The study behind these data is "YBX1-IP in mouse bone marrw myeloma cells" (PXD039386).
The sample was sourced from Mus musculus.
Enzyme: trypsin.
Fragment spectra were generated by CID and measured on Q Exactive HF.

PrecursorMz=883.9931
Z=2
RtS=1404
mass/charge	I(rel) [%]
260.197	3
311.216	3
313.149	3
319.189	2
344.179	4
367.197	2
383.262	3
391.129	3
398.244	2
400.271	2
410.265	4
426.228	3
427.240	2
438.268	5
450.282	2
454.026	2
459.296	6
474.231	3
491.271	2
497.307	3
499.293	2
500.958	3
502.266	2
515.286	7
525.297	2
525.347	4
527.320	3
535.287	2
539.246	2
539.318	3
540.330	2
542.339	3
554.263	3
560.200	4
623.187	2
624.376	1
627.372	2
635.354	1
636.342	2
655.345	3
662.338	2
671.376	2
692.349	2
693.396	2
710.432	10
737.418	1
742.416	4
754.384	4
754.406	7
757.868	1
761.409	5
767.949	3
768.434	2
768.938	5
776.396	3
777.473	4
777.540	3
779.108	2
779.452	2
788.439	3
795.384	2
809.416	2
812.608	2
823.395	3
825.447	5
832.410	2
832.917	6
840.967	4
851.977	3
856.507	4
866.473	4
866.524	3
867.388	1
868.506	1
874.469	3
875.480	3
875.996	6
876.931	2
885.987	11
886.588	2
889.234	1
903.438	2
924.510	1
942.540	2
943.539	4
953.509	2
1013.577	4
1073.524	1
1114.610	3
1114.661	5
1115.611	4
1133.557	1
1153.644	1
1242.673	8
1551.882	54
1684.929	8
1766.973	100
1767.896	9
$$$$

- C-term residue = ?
  Lysine, written K.

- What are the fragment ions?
  400.271: y3, 515.286: y4, 742.416: y6, 942.540: y8, 1013.577: y9, 1114.610: y10, 1242.673: y11, 671.376: y12^2, 1551.882: y14, 313.149: b3, 426.228: b4, 525.297: b5, 754.406: b7, 825.447: b8, 924.510: b9, 635.354: b6-H2O, 636.342: b6-NH3, 497.307: a5, 875.480: parent-NH3^2, 1766.973: parent, 438.268: internal QPLV, 539.318: internal PLVQT

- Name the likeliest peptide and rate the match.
  SQPLVQTAVTNIDRPK
Est. probability: 0.99

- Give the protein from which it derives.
  Fibronectin (Fn1, P11276), residues 1711 to 1726 (shared; other genes: 1).

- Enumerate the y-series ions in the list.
  y3, y4, y6, y8, y9, y10, y11, y12 and y14.

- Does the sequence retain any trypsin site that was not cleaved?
  Missed cleavages: none.